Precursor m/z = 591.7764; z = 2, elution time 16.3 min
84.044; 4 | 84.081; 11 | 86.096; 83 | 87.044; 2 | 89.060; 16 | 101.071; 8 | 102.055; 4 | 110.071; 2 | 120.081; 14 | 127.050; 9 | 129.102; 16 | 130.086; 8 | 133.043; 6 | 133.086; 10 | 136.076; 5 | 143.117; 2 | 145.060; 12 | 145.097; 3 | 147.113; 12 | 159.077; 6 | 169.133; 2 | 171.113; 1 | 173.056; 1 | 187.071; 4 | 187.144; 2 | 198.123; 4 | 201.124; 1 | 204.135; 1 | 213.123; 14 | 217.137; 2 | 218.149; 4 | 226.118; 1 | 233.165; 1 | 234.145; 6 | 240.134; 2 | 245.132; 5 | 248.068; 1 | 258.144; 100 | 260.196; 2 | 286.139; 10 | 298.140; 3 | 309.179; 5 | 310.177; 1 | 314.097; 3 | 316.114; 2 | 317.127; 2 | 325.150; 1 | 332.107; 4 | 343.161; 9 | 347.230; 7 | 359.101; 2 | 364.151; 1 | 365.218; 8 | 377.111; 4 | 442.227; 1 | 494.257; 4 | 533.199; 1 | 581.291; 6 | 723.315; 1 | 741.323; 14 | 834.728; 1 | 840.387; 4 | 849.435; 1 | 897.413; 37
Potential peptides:
* (cam)-DIGVC(cam)SEFAK (favoured)
* D(cam)IGVC(cam)SEFAK (outside chance)
The doubt is over which residue is modified.
Matched peaks (top candidate):
84.044  immonium E-H2O
84.081  immonium K-NH3
86.096  immonium L/I
102.055  immonium E
120.081  immonium F
129.102  y_1-H2O
130.086  y_1-NH3
133.043  immonium C(cam)
143.117  IG-CO internal
145.060  a_1
147.113  y_1
171.113  IG internal
173.056  b_1
201.124  y_2-NH3
218.149  y_2
248.068  C(cam)S internal
258.144  a_2
286.139  b_2
317.127  GVC(cam) internal
325.150  b_3-H2O
343.161  b_3
359.101  C(cam)SE-H2O internal
364.151  SEF internal
365.218  y_3
377.111  C(cam)SE internal
442.227  b_4
494.257  y_4
581.291  y_5
723.315  y_6-H2O
741.323  y_6
840.387  y_7
897.413  y_8

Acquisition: Sample details: organism: Helicobacter pylori. Digestion enzyme: trypsin.